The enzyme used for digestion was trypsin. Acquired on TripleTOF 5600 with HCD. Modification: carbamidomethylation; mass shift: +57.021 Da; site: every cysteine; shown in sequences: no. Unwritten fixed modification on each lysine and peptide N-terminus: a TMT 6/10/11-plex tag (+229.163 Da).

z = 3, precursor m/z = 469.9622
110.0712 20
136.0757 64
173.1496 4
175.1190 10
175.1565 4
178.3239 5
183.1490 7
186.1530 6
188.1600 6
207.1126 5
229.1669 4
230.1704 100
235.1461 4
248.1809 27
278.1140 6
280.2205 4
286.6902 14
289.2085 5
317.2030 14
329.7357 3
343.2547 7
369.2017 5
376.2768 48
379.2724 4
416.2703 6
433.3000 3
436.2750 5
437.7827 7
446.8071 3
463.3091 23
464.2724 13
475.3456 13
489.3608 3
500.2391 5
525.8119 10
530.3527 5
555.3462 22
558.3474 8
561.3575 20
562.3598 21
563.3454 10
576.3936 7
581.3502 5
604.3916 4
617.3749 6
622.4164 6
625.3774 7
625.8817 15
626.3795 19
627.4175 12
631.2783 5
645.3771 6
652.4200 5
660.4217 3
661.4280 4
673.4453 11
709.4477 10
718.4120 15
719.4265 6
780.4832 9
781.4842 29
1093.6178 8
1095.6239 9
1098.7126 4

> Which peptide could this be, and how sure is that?
SVRYPISK (prob. 0.99)

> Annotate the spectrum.
* 376.2768 = y1
* 463.3091 = y2
* 576.3936 = y3
* 673.4453 = y4
* 317.2030 = b1
* 416.2703 = b2
* 286.6902 = b3 2+
* 555.3462 = b3-NH3
* 718.4120 = b4-NH3
* 289.2085 = a1
* 136.0757 = Imm-Y
* 230.1704 = whole tag